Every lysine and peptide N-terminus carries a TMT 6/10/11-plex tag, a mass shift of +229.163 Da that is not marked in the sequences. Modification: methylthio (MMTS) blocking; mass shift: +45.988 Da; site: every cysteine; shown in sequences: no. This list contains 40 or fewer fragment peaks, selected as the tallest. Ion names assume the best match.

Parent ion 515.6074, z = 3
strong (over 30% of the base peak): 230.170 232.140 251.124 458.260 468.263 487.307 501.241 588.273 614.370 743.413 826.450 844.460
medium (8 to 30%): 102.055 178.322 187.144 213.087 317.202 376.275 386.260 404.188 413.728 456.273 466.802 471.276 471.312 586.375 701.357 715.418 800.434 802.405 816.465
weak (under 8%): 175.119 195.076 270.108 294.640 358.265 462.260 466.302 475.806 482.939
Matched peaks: 175.119 -> y1; 232.140 -> y2; 404.188 -> y4; 501.241 -> y5; 251.124 -> y5(2+); 588.273 -> y6; 294.640 -> y6(2+); 701.357 -> y7; 802.405 -> y8; 386.260 -> b2; 614.370 -> b4; 743.413 -> b5; 844.460 -> b6; 826.450 -> b6-18; 358.265 -> a2; 487.307 -> a3; 586.375 -> a4; 715.418 -> a5; 816.465 -> a6; 270.108 -> int. PGD; 102.055 -> imm(E); 230.170 -> whole tag
Leading candidate: GVQ[Deamidated]VETISPGDGR
Conf.: almost certain, 98%
Theoretical neutral mass: 1543.8045 Da
Precursor mass error: -2.7 ppm
Explained intensity: 75%
Cleavages seen: 9 of 12
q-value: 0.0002
From protein: Peptidyl-prolyl cis-trans isomerase FKBP1A (Fkbp1a, P26883)
Protein positions: 2-14
Species: Mus musculus
Observed mass: 1543.800 Da
Residues the ladder does not order: G1-V2, Q3-V4, G10-D11

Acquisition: The sample material stems from Mus musculus. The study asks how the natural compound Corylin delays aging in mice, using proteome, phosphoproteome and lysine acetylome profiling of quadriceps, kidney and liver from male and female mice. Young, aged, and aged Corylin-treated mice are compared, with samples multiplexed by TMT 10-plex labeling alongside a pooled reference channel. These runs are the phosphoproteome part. Conditions of this sample: strain: C57BL/6J; material: quadriceps muscle; extract: TiO2 phosphopeptide enrichment (acetyl-lysine flow-through); sex: female; mixed groups: young, aged, aged + Corylin, pooled reference. Proteolysis was carried out with trypsin. The measurements were made on Orbitrap Fusion Lumos.